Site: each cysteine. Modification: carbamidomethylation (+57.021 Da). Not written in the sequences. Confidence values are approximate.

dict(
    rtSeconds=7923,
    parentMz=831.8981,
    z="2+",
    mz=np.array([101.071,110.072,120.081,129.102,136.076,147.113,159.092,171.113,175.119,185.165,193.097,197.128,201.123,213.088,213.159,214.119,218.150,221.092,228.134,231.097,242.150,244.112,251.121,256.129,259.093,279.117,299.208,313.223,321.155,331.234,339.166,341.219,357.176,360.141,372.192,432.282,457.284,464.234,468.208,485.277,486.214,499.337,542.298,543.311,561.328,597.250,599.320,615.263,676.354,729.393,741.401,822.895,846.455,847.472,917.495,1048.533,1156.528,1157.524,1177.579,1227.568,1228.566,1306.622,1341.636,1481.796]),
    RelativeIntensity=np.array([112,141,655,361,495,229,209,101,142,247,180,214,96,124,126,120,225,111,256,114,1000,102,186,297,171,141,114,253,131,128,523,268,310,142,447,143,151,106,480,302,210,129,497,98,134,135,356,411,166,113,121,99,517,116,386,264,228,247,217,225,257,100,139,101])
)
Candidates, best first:
#1 (fo)-NLTEEMAGLDETIAK, 90%
Modifications: formylation on the N-terminus
Precursor mass error: -0.1 ppm
Bonds covered: 12 of 14
Order not shown by the fragments: N1-L2, G8-L9
Labelled peaks: int AGL 242.150 | b3-H2O 339.166 | y8 846.455 | b4-H2O 468.208 | b5 615.263 | y9 917.495 | y1-H2O 129.102 | b3 357.176 | b2 256.129 | y10 1048.533 | a2 228.134 | y3-H2O 313.223 | y1 147.113 | y2 218.150 | y11 1177.579 | b4 486.214 | y6 676.354 | y4 432.282 | int TEE 360.141 | b5-H2O 597.250 | y5 561.328 | y3 331.234 | y12 1306.622 | p-H2O(2+) 822.895 | y5-H2O 543.311 | y2-NH3 201.123

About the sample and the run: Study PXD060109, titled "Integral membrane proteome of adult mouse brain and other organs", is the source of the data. Biological source: Mus musculus. Conditions of this sample: genotype: wild type; material: skeletal muscle; extract: integral membrane fraction (carbonate-extracted); time: adult. Digestion: trypsin.